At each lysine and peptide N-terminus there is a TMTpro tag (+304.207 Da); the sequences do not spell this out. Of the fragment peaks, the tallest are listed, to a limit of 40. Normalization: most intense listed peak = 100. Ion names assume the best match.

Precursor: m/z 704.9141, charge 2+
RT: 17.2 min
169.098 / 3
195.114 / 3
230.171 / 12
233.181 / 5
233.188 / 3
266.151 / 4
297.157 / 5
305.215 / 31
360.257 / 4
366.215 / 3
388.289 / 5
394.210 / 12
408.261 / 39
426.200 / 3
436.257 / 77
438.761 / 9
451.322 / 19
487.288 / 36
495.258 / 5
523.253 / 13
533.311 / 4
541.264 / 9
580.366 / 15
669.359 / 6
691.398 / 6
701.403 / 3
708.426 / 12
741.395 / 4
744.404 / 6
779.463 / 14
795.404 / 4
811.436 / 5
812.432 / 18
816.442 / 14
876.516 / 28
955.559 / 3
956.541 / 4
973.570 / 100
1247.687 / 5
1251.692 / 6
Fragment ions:
m/z 973.570: y6
m/z 436.257: b1
m/z 408.261: a1
m/z 487.288: y6++
m/z 305.215: whole tag
m/z 876.516: y5
m/z 451.322: y1
m/z 812.432: b5-NH3
m/z 580.366: y2
m/z 779.463: y4
m/z 523.253: internal PPAQE
m/z 708.426: y3
m/z 394.210: internal PPAQ
m/z 438.761: y5++
m/z 691.398: y3-NH3
m/z 297.157: internal PAQ
m/z 266.151: internal PPA
m/z 533.311: b2
m/z 956.541: y6-NH3
m/z 955.559: y6-H2O
m/z 169.098: internal PA
m/z 701.403: b4
m/z 426.200: internal PAQE
m/z 195.114: internal PP
First choice: MPPAQEK
Certainty: very strong
PTMs: only the fixed ones; Molecular formula: C50[13C]14H107N11[15N]4O17S; Precursor error: +6.8 ppm; Matched intensity: 83%; Bonds covered: 6 of 6; Protein's organism: Mus musculus

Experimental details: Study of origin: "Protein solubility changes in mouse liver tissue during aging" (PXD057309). The sample derives from Mus musculus. Experimental condition: run type: fraction series; material: liver; fraction: 40. Proteins were proteolysed with trypsin. Peptides were fragmented with HCD and the spectra were recorded on Orbitrap Exploris 480.